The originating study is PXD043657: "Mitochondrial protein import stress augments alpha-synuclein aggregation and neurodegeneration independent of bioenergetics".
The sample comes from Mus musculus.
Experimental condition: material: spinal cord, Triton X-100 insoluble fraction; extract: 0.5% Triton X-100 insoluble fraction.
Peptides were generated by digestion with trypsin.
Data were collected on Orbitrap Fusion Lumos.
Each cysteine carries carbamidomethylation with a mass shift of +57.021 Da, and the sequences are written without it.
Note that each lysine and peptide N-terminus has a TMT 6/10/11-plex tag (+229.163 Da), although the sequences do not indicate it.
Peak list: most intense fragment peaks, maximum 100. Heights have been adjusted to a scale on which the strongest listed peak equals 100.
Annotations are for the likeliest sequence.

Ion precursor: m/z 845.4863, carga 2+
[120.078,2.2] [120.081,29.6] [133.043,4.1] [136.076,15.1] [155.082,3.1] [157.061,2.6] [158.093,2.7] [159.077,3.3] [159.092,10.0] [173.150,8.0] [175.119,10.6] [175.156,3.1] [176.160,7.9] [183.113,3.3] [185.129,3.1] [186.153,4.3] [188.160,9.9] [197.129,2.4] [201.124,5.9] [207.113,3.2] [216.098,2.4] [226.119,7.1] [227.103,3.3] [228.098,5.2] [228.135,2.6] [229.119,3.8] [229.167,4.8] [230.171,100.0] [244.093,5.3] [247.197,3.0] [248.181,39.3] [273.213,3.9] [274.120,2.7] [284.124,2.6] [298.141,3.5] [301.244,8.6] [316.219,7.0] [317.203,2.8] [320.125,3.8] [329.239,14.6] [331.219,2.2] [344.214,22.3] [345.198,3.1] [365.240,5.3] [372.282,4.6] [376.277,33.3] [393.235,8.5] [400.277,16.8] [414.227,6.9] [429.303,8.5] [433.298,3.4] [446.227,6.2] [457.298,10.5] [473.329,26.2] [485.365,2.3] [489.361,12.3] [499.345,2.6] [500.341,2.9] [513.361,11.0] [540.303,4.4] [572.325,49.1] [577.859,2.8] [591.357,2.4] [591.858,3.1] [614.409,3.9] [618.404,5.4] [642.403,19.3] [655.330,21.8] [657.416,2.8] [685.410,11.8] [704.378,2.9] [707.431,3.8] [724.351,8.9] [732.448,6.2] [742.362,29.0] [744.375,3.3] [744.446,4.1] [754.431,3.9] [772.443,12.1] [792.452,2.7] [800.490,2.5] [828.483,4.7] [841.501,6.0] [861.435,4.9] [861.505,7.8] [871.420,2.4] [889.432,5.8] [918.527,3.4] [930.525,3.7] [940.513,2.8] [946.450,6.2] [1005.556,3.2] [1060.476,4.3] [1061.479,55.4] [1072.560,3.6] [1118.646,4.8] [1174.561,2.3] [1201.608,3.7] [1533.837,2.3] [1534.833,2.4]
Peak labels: {"376.277": "y1 +K", "489.361": "y2 +L", "618.404": "y3 +E", "732.448": "y4 +N", "918.527": "y5 +W", "1005.556": "y6 +S", "1118.646": "y7 +L", "344.214": "b1 +N", "457.298": "b2 +L", "572.325": "b3 +D", "685.410": "b4 +L", "772.443": "b5 +S", "1072.560": "b7 +WN", "1201.608": "b8 +E", "754.431": "b5-H2O", "940.513": "b6-H2O", "316.219": "a1", "429.303": "a2", "657.416": "a4", "744.446": "a5", "159.092": "imm W", "230.171": "intact tag"}
Peptide: NLDLSWNELK, 99%
Monoisotopic mass: 1688.9503 Da | Precursor mass error: +4.6 ppm | Bond coverage: 9 of 9 | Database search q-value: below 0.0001 | Species: Mus musculus | Residues the ladder does not order: none